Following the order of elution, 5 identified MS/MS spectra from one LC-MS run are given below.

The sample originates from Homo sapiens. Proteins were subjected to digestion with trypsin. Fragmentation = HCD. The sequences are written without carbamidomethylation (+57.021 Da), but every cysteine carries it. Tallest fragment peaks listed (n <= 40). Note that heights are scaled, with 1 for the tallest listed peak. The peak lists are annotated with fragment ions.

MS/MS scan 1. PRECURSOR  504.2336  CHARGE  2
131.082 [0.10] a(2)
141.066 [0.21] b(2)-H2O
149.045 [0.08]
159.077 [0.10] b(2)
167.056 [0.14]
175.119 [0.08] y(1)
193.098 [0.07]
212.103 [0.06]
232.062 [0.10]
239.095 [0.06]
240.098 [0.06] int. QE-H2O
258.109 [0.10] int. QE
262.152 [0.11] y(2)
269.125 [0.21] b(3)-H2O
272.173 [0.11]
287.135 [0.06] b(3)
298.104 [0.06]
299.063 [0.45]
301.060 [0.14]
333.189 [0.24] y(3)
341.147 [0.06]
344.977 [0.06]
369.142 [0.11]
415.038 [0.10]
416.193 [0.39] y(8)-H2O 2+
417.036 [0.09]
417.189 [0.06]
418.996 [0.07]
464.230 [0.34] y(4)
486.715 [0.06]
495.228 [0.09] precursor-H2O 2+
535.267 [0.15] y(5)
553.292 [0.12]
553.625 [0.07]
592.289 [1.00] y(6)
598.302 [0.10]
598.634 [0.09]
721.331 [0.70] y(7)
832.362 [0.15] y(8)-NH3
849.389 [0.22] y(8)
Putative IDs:
* GTQEGAMASR (99%)
Calculated mass: 1006.4502 Da
Intensity explained: 66%
Neutral mass: 1006.453 Da

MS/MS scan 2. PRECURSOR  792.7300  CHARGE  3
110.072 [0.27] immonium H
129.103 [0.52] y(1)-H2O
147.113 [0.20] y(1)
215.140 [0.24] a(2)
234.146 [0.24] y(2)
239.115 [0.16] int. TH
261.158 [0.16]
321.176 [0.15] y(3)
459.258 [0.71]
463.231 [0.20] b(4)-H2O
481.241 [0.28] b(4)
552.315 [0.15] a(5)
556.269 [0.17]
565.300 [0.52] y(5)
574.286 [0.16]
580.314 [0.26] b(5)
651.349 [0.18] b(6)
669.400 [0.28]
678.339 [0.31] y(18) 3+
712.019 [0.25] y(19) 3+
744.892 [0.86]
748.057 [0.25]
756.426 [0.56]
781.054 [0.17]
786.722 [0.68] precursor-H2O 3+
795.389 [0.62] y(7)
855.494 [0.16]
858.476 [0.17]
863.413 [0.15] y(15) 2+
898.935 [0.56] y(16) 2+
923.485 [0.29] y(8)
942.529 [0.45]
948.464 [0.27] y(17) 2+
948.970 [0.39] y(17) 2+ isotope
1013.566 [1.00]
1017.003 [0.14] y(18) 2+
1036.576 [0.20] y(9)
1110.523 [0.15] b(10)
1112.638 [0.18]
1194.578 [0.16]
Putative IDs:
* ELTHVASENETELKTEPFSSK (99%)
Calculated mass: 2375.1492 Da
Intensity explained: 58%
Neutral mass: 2375.168 Da

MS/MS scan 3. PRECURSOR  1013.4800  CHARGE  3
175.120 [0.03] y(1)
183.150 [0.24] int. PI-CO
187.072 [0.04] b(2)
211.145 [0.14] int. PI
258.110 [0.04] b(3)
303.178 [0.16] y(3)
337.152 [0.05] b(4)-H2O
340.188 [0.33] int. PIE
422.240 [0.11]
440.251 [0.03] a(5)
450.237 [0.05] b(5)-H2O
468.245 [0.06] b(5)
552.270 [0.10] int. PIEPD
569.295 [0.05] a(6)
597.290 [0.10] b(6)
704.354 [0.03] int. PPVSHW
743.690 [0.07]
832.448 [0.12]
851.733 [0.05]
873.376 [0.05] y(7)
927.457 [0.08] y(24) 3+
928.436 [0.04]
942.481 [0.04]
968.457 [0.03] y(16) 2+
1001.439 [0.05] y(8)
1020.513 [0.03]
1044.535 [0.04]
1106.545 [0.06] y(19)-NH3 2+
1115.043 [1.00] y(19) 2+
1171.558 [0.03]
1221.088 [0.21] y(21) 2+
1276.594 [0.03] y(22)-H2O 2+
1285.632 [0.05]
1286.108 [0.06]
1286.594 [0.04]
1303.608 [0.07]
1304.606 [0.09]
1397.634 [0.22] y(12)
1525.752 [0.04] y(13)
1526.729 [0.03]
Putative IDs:
* EGAPIEPDPPVSHWKPEAVQYYEDGAR as its M+1 isotope (90%)
Calculated mass: 3036.4254 Da
Intensity explained: 79%
Neutral mass: 3037.418 Da (M+1 peak)

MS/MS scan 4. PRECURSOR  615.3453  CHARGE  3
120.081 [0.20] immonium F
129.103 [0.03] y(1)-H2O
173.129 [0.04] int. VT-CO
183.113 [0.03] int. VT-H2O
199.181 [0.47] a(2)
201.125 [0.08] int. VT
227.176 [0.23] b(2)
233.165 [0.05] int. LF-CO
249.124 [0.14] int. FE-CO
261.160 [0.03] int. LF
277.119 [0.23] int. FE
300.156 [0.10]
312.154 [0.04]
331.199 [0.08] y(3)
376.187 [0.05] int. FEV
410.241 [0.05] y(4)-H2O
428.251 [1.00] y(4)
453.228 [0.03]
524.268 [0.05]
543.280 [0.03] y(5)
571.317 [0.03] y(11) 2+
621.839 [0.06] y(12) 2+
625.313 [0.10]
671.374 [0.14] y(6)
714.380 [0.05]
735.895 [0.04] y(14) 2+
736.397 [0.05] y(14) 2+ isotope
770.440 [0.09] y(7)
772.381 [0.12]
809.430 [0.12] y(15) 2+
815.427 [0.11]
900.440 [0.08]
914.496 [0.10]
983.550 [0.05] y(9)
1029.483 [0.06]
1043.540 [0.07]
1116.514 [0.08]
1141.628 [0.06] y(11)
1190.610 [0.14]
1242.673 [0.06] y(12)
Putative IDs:
* LLFEVTSANVVKDPPSK (99%)
Calculated mass: 1843.0091 Da
Intensity explained: 75%
Neutral mass: 1843.014 Da

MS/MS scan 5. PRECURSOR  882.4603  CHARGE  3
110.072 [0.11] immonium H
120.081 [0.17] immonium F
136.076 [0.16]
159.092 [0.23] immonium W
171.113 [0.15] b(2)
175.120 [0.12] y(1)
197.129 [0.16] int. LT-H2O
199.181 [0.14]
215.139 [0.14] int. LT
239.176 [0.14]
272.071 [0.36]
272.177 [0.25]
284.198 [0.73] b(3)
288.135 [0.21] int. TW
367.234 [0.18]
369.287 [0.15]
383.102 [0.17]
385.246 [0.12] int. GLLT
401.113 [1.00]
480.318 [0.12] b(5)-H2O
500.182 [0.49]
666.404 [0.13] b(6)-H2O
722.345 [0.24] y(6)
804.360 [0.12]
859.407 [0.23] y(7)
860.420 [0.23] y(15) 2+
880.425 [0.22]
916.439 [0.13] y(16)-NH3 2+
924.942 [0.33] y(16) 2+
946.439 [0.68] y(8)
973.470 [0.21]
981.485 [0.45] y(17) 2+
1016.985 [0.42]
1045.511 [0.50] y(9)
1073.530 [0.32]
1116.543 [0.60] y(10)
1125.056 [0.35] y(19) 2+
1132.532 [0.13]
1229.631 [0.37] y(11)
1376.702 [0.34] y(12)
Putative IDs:
* LGLLTWIEEDVFLAVSHSEFSPR (99%)
Calculated mass: 2644.3537 Da
Intensity explained: 61%
Neutral mass: 2644.359 Da